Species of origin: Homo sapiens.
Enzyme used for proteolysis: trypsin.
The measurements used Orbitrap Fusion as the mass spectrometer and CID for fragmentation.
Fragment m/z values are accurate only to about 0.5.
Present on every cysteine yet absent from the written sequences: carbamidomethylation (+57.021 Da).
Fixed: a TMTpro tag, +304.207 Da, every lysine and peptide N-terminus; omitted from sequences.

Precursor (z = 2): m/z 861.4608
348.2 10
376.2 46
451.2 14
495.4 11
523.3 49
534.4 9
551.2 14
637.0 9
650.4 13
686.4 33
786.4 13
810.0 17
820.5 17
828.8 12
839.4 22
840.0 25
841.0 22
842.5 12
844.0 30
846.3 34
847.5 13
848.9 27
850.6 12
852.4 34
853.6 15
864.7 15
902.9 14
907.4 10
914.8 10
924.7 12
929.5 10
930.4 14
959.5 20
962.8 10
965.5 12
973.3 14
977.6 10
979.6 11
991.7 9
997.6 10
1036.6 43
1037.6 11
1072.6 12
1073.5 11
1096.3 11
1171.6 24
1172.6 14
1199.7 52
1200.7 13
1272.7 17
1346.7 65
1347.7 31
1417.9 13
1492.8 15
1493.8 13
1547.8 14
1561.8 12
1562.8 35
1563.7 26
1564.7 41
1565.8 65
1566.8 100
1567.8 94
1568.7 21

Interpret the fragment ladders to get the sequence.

The precursor's neutral mass is 1720.907 Da, given m/z 861.4608 and charge 2+.

y ions read from the C-terminal end; the starting point is water plus a proton (19.018):
y? 551.2: +532.2 = residues not identified by this step
y? 650.4: +99.2 = V
y? 979.6: +329.2 = residues not identified by this step
y? 1036.6: +57.0 = G
y? 1199.7: +163.1 = Y
y? 1346.7: +147.0 = F
Remaining mass between the last y ion and MH+: 375.2 = A with the terminal +304.21

b ladder, read from the N-terminal end, beginning with a proton (1.007):
b1 376.2: +375.2 = A with the terminal +304.21
b2 523.3: +147.1 = F
b3 686.4: +163.1 = Y
b? 959.5: +273.1 = tentatively C(+57.02) + L/I, or S + W, order unknown
b? 1072.6: +113.1 = L/I
b? 1171.6: +99.0 = V
b? 1272.7: +101.1 = T
b? 1547.8: +275.1 = tentatively C(+57.02) + D, or F + Q, or M(+15.99) + Q, order unknown
What remains between the final b ion and the whole peptide (MH+, less water)? 156.1 = R

Between the cleavages of b 959.5 and y 979.6, by the precursor mass: 216.2 = tentatively D + T, or E + S, order unknown

Combined: AFYG<216.2>LVT<275.1>R. These steps give only the mass of each gap. I and L are not distinguished.

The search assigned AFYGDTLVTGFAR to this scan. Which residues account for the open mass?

DT accounts for the 216.2 gap (calc. 216.075).
GFA accounts for the 275.1 gap (calc. 275.127).
Peptide mass: 1720.911 Da (calculated).

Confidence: 0.99
Identified fragments:
b1: 376.2
a2: 495.4
b2: 523.3
y5: 551.2
y6: 650.4
b3: 686.4
prec-H2O^2: 852.4
b6: 959.5
y9: 979.6
y10: 1036.6
y10 M+1: 1037.6
b7: 1072.6
b7 M+1: 1073.5
b8: 1171.6
b8 M+1: 1172.6
y11: 1199.7
y11 M+1: 1200.7
b9: 1272.7
y12: 1346.7
y12 M+1: 1347.7
b12: 1547.8